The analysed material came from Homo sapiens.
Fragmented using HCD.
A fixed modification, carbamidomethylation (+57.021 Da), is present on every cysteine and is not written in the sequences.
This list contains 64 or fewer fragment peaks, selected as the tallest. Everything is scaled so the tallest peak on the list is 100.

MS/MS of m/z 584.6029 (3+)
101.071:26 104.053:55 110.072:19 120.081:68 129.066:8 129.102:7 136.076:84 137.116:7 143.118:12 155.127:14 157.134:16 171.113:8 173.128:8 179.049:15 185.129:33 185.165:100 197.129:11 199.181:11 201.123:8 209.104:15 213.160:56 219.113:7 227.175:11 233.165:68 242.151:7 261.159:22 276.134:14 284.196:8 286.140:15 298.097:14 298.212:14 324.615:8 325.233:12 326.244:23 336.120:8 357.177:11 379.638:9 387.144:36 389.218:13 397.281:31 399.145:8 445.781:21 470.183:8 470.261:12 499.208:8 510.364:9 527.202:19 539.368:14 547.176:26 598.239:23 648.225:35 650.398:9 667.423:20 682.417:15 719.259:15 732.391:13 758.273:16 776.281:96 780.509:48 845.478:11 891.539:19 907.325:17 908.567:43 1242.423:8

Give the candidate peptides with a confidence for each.
  VILALGDYMGATCHAC, 0.99

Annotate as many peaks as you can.
185.17,a2
776.28,y7
136.08,imm(Y)
213.16,b2
104.05,imm(M)
387.14,y3
648.23,y5
185.13,internal-LA
397.28,b4
547.18,y4
101.07,internal-GA-28
326.24,b3
110.07,imm(H)
907.33,y8
758.27,y7-18
157.13,internal-LA-28
209.10,internal-HA
286.14,internal-LGD
719.26,y6
179.05,y1
682.42,b7
298.21,internal-ILA
298.10,internal-CH
143.12,internal-LG-28
357.18,internal-ALGD
199.18,internal-IL-28
227.18,internal-IL
845.48,b8
379.64,y7-18^2+
510.36,b5
336.12,internal-GDY
129.07,internal-GA
324.62,y5^2+
171.11,internal-LG
399.15,internal-TCH
1242.42,y11
470.18,internal-ATCH
242.15,internal-ALG